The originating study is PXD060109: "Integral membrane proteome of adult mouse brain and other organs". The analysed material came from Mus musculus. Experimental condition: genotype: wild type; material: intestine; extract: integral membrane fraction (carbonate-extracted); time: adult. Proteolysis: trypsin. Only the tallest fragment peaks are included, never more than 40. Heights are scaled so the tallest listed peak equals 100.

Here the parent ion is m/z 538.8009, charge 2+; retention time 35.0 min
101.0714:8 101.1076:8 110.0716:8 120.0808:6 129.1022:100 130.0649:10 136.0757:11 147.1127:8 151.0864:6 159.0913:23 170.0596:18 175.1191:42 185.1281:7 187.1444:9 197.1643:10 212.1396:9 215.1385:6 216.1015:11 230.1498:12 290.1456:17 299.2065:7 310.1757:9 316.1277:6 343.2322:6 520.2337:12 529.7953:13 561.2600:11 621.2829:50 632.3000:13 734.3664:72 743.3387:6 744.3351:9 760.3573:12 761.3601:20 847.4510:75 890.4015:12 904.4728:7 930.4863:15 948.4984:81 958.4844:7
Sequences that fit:
* KTILTTEDR (confidence 99%)
Modifications: none
Molecular formula: C45H81N13O17
Error: -0.1 ppm
Explained intensity: 55%
Cleavages seen: 7 of 8
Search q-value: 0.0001
Protein's organism: Mus musculus
Neutral mass: 1075.587 Da
Assigned peaks:
101.0714 8 none
101.1076 8 a1
110.0716 8 none
120.0808 6 none
129.1022 100 none
130.0649 10 none
136.0757 11 none
147.1127 8 none
151.0864 6 none
159.0913 23 none
170.0596 18 none
175.1191 42 y1
185.1281 7 none
187.1444 9 TI-CO internal
197.1643 10 none
212.1396 9 b2-H2O
215.1385 6 TI internal
216.1015 11 none
230.1498 12 b2
290.1456 17 y2
299.2065 7 none
310.1757 9 none
316.1277 6 none
343.2322 6 b3
520.2337 12 y4
529.7953 13 p-H2O++
561.2600 11 none
621.2829 50 y5
632.3000 13 none
734.3664 72 y6
743.3387 6 none
744.3351 9 none
760.3573 12 none
761.3601 20 none
847.4510 75 y7
890.4015 12 none
904.4728 7 none
930.4863 15 y8-H2O
948.4984 81 y8
958.4844 7 none